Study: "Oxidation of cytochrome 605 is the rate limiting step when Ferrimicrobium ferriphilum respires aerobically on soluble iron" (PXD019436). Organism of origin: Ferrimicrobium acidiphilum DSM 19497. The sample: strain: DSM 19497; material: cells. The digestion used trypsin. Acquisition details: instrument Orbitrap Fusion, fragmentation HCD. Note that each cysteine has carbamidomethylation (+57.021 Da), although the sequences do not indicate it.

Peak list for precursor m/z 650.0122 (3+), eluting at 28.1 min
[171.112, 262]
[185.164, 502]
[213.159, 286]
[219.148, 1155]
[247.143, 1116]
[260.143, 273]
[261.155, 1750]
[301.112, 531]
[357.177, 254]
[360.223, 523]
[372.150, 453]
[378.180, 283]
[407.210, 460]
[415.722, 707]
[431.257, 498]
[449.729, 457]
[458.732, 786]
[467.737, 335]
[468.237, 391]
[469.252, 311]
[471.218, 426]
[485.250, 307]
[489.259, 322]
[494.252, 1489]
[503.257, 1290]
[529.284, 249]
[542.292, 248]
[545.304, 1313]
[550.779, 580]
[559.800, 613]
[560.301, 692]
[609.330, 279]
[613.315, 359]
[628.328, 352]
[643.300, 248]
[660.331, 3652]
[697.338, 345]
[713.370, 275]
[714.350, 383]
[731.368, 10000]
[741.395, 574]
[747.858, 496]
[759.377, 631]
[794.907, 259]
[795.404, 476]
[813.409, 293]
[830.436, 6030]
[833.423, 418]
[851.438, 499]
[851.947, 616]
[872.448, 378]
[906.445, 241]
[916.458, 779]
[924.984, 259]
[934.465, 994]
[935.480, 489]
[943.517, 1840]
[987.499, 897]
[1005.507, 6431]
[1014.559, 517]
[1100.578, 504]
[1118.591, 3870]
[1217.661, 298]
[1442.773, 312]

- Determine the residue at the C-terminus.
  It is lysine (K).

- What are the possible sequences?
  VFMKPETTALVAN[Deamidated]NAVNK
Certainty: strong
Alternatives: -

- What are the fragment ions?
  261.155 y2 +NK
360.223 y3 +V
431.257 y4 +A
545.304 y5 +N
660.331 y6 +N[Deamidated]
731.368 y7 +A
830.436 y8 +V
415.722 y8^2
943.517 y9 +L
1014.559 y10 +A
851.438 y16^2
924.984 y17^2 +F
247.143 b2 +VF
378.180 b3 +M
833.423 b7
934.465 b8 +T
467.737 b8^2
1005.507 b9 +A
503.257 b9^2
1118.591 b10 +L
559.800 b10^2
1217.661 b11 +V
609.330 b11^2
759.377 b14^2 +AN[Deamidated]N
794.907 b15^2 +A
643.300 y6-NH3
714.350 y7-NH3
813.409 y8-NH3
407.210 y8-NH3^2
713.370 y14-NH3^2
489.259 b4-NH3
916.458 b8-H2O
458.732 b8-H2O^2
987.499 b9-H2O
494.252 b9-H2O^2
1100.578 b10-H2O
219.148 a2
171.112 int. VA
185.164 int. LV-CO
213.159 int. LV
260.143 int. MK
301.112 int. AN[Deamidated]N
372.150 int. AN[Deamidated]NA
613.315 int. PETTAL
468.237 b8^2 M+1
560.301 b10^2 M+1
795.404 b15^2 M+1
851.947 y16^2 M+1